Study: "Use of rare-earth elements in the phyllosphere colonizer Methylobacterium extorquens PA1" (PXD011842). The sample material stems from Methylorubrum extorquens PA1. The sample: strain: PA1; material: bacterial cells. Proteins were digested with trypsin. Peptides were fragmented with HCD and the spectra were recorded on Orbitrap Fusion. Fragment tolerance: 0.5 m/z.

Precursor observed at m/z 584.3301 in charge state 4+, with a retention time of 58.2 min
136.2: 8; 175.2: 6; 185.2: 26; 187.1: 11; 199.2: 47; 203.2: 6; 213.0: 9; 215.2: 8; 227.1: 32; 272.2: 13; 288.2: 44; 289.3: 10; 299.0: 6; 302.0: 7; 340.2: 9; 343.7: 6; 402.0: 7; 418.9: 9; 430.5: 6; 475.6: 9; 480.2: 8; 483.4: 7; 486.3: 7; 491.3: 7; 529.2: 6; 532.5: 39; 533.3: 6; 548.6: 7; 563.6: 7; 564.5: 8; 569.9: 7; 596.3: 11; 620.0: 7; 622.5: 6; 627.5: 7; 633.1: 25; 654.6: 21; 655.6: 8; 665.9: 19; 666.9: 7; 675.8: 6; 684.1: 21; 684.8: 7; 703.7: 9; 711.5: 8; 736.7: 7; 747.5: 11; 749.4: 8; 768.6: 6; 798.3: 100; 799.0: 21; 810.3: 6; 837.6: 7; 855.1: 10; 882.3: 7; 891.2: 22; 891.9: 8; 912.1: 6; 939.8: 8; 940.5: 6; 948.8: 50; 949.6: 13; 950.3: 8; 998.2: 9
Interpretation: IILVDGEPMGAINRVPAKGDIR
P(correct): 99%
Modifications: none | Calculated monoisotopic mass: 2333.2889 Da | Precursor mass error: +1.0 ppm | From protein: Glutathione synthetase (gshB, A0AAX3WL19) | Location: 211-232 | Species: Methylorubrum extorquens | Residues whose order the peaks leave open: G6-E7, G10-D20
Peak identities:
y1	175.2
y2	288.2
y13(2+)	684.1
y14(2+)	749.4
y15(2+)	798.3
y15(3+)	532.5
y17(2+)	891.2
y18(2+)	948.8
y19(2+)	998.2
y19(3+)	665.9
y20(3+)	703.7
b2	227.1
b3	340.2
b12-H2O(2+)	596.3
a2	199.2